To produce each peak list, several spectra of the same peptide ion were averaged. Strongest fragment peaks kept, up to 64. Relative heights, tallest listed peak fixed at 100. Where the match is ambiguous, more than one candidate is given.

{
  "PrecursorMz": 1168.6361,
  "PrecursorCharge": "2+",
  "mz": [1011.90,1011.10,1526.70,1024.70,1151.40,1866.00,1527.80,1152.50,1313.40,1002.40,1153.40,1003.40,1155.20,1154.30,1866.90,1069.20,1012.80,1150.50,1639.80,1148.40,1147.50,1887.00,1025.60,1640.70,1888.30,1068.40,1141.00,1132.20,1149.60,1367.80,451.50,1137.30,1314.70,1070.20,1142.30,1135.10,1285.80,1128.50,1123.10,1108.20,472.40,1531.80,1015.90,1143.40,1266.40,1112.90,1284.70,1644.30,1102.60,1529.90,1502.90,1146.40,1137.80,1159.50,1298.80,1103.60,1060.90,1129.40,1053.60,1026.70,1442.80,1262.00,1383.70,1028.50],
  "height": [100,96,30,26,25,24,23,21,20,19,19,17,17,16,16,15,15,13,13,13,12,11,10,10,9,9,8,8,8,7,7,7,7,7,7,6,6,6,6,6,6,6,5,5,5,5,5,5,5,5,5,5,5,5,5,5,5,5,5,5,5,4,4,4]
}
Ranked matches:
#1 LSDRPQLPYLEAFILEIYR, 0.99
Intensity explained: 30%; Cleavages seen: 7 of 18; Organism: Rattus norvegicus
Fragment assignments: 472.40 = b(4), 1011.10 = y(16) 2+, 1024.70 = y(8), 1025.60 = y(8) 13C, 1053.60 = b(9)-NH3, 1068.40 = y(17) 2+, 1159.50 = precursor-H2O 2+, 1284.70 = a(11), 1383.70 = b(12), 1526.70 = y(12), 1527.80 = y(12) 13C, 1639.80 = y(13), 1640.70 = y(13) 13C

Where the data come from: The sample material stems from Rattus norvegicus. How were the ions fragmented? By CID. MS2 resolution: low (0.5 m/z tolerance).